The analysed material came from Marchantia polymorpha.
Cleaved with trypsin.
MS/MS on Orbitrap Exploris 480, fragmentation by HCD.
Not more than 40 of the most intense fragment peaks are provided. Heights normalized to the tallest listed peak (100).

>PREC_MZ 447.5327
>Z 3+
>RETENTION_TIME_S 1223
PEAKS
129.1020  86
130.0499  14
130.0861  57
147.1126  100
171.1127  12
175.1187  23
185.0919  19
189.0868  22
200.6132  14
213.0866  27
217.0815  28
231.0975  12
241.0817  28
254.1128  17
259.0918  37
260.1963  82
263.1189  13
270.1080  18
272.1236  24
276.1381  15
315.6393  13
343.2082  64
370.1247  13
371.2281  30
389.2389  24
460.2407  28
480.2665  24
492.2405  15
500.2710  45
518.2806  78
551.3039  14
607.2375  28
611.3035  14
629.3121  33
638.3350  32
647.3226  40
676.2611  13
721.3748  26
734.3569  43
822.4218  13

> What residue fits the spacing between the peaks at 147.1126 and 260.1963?
The residue mass of leucine or isoleucine (L/I) is 113.0841, which matches the gap of 113.0837.

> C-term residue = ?
Lysine, K.

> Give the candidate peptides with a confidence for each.
M[Oxidation]KDTDSEEELK (confidence 0.99)

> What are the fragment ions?
ion	m/z
y1-H2O+	129.10
y1-NH3+	130.09
y1+	147.11
internal DT-CO	189.09
internal DT	217.08
internal EE-CO	231.10
internal EE-H2O	241.08
internal EE	259.09
y2+	260.20
b2+	276.14
y3-H2O+	371.23
y3+	389.24
y4-H2O+	500.27
y4+	518.28
b5+	607.24
y5-H2O+	629.31
y5+	647.32
b6-H2O+	676.26
y6+	734.36

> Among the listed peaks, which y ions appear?
y1, y2, y3, y4, y5 and y6.

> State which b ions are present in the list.
b2 and b5.

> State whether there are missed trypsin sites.
1 missed, following K2.

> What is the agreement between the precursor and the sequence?
Calc. m/z 447.5344, error -3.8 ppm.